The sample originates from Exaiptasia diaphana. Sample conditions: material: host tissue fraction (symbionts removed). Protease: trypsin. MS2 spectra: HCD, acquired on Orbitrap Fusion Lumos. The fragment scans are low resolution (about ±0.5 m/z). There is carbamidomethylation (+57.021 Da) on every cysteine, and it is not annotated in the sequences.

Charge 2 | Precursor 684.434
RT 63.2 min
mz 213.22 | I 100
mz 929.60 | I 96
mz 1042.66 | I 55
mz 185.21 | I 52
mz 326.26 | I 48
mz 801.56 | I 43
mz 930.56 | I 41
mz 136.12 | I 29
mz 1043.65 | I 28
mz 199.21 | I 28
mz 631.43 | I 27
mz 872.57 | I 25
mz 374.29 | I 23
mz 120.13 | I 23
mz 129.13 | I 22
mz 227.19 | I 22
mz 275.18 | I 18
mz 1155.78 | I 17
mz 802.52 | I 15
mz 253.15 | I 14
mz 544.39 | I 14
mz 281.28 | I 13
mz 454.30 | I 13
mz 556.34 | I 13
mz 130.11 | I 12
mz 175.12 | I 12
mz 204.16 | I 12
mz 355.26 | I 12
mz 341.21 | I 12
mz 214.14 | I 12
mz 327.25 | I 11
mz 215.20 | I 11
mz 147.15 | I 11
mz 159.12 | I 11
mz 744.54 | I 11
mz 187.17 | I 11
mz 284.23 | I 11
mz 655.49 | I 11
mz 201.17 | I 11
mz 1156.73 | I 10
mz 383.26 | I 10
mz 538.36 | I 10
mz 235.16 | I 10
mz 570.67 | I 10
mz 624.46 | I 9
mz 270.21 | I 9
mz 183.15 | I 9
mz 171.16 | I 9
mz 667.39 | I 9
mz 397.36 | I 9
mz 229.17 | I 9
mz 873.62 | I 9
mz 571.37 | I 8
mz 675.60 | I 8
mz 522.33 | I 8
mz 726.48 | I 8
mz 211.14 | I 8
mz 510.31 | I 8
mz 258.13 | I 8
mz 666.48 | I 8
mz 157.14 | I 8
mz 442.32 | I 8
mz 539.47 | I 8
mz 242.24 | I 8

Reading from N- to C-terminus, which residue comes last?
Lysine, K.

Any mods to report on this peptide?
Negative.

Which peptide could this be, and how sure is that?
VLILGAGLSGIVAGK
Confidence in the match: confident
Not ruled out: none

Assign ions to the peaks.
213.22,b_2
929.60,y_11
1042.66,y_12
185.21,a_2
326.26,b_3
801.56,y_9
930.56,y_11 iso1
1043.65,y_12 iso1
631.43,y_7
872.57,y_10
374.29,y_4
129.13,y_1-H2O
275.18,y_3
1155.78,y_13
802.52,y_9 iso1
544.39,y_6
204.16,y_2
147.15,y_1
744.54,y_8
187.17,y_2-NH3
1156.73,y_13 iso1
624.46,b_7
873.62,y_10 iso1
675.60,precursor-H2O++
726.48,y_8-H2O

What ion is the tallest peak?
That peak, m/z 213.22, is b_2: the first 2 residues (VL), charge 1+.

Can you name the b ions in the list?
b2, b3 and b7.

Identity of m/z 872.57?
m/z 872.57: y_10, the last 10 residues (AGLSGIVAGK), charge 1+.

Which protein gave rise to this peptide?
Amine oxidase (A0A913Y1Y7), residues 77 to 91; it is shared, with other genes numbering 5.